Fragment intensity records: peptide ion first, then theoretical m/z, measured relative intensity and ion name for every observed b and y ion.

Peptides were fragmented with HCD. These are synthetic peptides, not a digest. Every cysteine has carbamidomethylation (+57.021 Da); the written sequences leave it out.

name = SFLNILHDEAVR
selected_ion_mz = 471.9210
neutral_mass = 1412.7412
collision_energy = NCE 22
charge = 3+
pk 235.108 18 <b2>
pk 348.192 2 <b3>
pk 363.680 3 <y6(2+)>
pk 420.222 7 <y7(2+)>
pk 476.764 7 <y8(2+)>
pk 533.786 26 <y9(2+)>
pk 589.294 3 <y5>
pk 590.328 100 <y10(2+)>
pk 663.862 5 <y11(2+)>
pk 726.353 6 <y6>
pk 839.437 4 <y7>
//

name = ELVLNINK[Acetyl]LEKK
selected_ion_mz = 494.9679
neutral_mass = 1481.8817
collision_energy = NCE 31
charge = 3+
pk 147.113 7 <y1>
pk 243.134 10 <b2>
pk 275.208 14 <y2>
pk 401.245 5 <y6(2+)>
pk 404.250 4 <y3>
pk 457.787 18 <y7(2+)>
pk 514.809 70 <y8(2+)>
pk 517.334 7 <y4>
pk 571.351 100 <y9(2+)>
pk 620.885 38 <y10(2+)>
pk 677.427 2 <y11(2+)>
pk 687.440 7 <y5>
pk 801.483 33 <y6>
pk 914.567 17 <y7>
pk 1028.610 17 <y8>
pk 1141.694 2 <y9>
//

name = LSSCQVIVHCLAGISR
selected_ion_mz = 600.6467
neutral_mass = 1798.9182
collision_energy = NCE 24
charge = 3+
pk 175.119 2 <y1>
pk 201.123 26 <b2>
pk 262.151 1 <y2>
pk 432.257 5 <y4>
pk 457.237 15 <y8(2+)>
pk 503.294 11 <y5>
pk 506.771 10 <y9(2+)>
pk 512.766 1 <b9(2+)>
pk 563.313 22 <y10(2+)>
pk 576.245 1 <b5>
pk 592.781 2 <b10(2+)>
pk 612.848 22 <y11(2+)>
pk 616.378 4 <y6>
pk 649.323 1 <b11(2+)>
pk 675.313 3 <b6>
pk 676.877 22 <y12(2+)>
pk 684.842 1 <b12(2+)>
pk 756.892 25 <y13(2+)>
pk 776.408 9 <y7>
pk 800.408 100 <y14(2+)>
pk 843.924 75 <y15(2+)>
pk 913.467 8 <y8>
pk 1012.536 7 <y9>
pk 1125.620 3 <y10>
//

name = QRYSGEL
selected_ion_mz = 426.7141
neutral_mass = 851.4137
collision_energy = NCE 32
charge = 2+
pk 132.102 83 <y1>
pk 268.135 20 <b4(2+)>
pk 285.167 13 <b2>
pk 296.646 2 <b5(2+)>
pk 361.167 5 <b6(2+)>
pk 448.230 4 <b3>
pk 535.262 13 <b4>
pk 592.284 67 <b5>
pk 721.326 100 <b6>
pk 724.362 4 <y6>
//

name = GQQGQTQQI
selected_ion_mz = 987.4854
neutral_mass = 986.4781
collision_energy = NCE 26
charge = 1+
pk 260.160 28 <y2>
pk 314.146 50 <b3>
pk 489.267 41 <y4>
pk 499.226 49 <b5>
pk 600.274 64 <b6>
pk 674.347 26 <y6>
pk 728.332 94 <b7>
pk 802.405 61 <y7>
pk 856.391 100 <b8>
//

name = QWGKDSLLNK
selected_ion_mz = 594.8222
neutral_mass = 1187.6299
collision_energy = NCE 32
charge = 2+
pk 147.113 70 <y1>
pk 261.156 78 <y2>
pk 315.145 14 <b2>
pk 374.240 27 <y3>
pk 437.753 24 <y8(2+)>
pk 487.324 8 <y4>
pk 521.769 11 <b9(2+)>
pk 530.793 24 <y9(2+)>
pk 574.356 27 <y5>
pk 689.383 46 <y6>
pk 874.499 100 <y8>
//

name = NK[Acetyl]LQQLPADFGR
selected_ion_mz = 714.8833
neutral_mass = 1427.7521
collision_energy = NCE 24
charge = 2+
pk 175.119 1 <y1>
pk 232.140 7 <y2>
pk 285.156 71 <b2>
pk 379.209 12 <y3>
pk 398.240 33 <b3>
pk 494.236 4 <y4>
pk 516.267 1 <y9(2+)>
pk 526.298 13 <b4>
pk 565.273 3 <y5>
pk 572.809 2 <y10(2+)>
pk 654.357 16 <b5>
pk 657.862 5 <y11(2+)>
pk 662.326 100 <y6>
pk 767.441 35 <b6>
pk 775.410 29 <y7>
pk 903.468 29 <y8>
pk 1031.527 46 <y9>
pk 1050.558 2 <b9>
pk 1144.611 46 <y10>
pk 1197.626 2 <b10>
//

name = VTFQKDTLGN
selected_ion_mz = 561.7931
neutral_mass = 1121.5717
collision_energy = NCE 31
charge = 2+
pk 133.061 100 <y1>
pk 190.082 72 <y2>
pk 201.123 86 <b2>
pk 461.735 29 <y8(2+)>
pk 647.336 82 <y6>
pk 775.394 56 <y7>
pk 820.420 24 <b7>
pk 922.463 96 <y8>
pk 933.504 18 <b8>
pk 1023.511 24 <y9>
//

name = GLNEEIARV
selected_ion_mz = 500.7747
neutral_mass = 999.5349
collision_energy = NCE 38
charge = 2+
pk 118.086 14 <y1>
pk 171.113 33 <b2>
pk 274.187 24 <y2>
pk 285.156 12 <b3>
pk 345.224 69 <y3>
pk 458.309 100 <y4>
pk 587.351 93 <y5>
pk 716.394 67 <y6>
pk 830.437 99 <y7>
//

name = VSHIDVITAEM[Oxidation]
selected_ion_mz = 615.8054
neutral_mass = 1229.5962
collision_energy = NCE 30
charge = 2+
pk 166.053 100 <y1>
pk 187.108 7 <b2>
pk 295.096 28 <y2>
pk 324.167 17 <b3>
pk 366.133 14 <y3>
pk 433.243 3 <b8(2+)>
pk 437.251 14 <b4>
pk 467.181 15 <y4>
pk 468.761 3 <b9(2+)>
pk 552.278 35 <b5>
pk 580.265 8 <y5>
pk 651.346 54 <b6>
pk 764.430 38 <b7>
pk 865.478 17 <b8>
pk 936.515 17 <b9>
pk 1065.557 24 <b10>
//